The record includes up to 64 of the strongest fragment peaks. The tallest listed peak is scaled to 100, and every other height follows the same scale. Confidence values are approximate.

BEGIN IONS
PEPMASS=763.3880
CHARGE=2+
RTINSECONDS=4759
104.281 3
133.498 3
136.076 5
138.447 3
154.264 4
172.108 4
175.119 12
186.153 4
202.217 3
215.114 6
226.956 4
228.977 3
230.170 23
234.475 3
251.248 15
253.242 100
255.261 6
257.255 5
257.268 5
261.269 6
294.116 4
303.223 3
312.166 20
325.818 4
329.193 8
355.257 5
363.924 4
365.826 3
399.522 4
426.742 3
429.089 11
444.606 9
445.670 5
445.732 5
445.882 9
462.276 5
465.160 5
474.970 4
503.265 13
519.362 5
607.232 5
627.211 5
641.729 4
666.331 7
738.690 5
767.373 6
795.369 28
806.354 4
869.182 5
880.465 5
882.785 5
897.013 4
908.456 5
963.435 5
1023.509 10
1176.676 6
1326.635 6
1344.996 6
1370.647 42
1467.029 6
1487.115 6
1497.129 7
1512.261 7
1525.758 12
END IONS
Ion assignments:
ion	m/z
Imm-Y	136.076
y1	175.119
y2-NH3	215.114
cleaved tag	230.170
a1	303.223
y3-NH3	312.166
y3	329.193
int. GDYE	465.160
b3	503.265
b4	666.331
a5	767.373
b5	795.369
a6	880.465
b6	908.456
y9	1023.509
precursor	1525.758
Best hit: (+229.16)-TGDYELTSTPGR
ID confidence: 99%
Formula: C62[13C]4H105N16[15N]O24 | Explained intensity: 31% | Bonds covered: 6 of 11 | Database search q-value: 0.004 | Organism: Cyprinodon variegatus

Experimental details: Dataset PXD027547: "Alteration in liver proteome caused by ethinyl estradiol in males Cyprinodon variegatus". Species sampled: Cyprinodon variegatus. Sample details: run type: fraction series; material: liver; sex: male; TMT mix: 5 ethinyl estradiol 100 ng/L pools and 5 solvent control (DMSO) pools; time: 7 days exposure. The peptides result from digestion with trypsin. Run on LTQ Orbitrap Elite.